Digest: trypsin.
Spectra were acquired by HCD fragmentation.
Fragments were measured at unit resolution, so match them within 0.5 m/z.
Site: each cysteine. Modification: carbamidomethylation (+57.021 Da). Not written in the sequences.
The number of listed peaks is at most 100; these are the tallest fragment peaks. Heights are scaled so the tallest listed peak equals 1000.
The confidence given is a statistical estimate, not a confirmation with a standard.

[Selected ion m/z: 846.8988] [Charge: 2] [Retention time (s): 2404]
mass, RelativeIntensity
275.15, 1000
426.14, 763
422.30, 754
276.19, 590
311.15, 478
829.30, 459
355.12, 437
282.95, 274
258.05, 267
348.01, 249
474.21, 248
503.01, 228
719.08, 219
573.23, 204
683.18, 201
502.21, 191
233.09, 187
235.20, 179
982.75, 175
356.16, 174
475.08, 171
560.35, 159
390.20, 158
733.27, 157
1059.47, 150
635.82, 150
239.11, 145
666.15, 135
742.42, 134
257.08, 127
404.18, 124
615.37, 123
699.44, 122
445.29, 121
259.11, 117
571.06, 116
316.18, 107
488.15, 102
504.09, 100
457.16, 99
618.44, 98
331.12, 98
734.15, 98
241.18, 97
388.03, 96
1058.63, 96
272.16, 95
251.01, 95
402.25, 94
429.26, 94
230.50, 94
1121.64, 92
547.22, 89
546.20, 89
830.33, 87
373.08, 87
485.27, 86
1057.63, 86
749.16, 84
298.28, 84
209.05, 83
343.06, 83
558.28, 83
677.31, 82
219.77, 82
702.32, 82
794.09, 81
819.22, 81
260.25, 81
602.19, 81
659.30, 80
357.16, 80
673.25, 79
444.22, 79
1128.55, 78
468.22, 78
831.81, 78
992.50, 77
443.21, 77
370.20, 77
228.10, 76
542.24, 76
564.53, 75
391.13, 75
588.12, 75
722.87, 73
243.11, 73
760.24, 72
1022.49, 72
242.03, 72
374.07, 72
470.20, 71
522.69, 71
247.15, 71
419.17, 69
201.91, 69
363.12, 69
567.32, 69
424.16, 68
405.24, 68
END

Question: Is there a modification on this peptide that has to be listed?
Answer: Yes. Reportable: cyclisation to pyroglutamate on the N-terminus and oxidation on M9.

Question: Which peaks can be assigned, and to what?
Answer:
275.15	y2 +KK
241.18	b2 +(-17.03)-QE
355.12	b3 +N
502.21	b4 +F
573.23	b5 +A
702.32	b6 +E
1059.47	b9-H2O
474.21	a4
485.27	y4-NH3 or b4-NH3

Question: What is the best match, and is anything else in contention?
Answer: {"(-17.03)-QENFAEEVM(+15.99)NQVKK": "98%"}

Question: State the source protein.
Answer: Elongation factor Ts (tsf, P80700), residues 280 to 293.

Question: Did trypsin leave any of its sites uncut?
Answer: 1, located after K13.

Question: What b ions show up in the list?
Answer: b2, b3, b4, b5 and b6.

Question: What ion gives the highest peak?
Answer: The signal at m/z 275.15 is annotated y2: the last 2 residues (KK), charge 1+.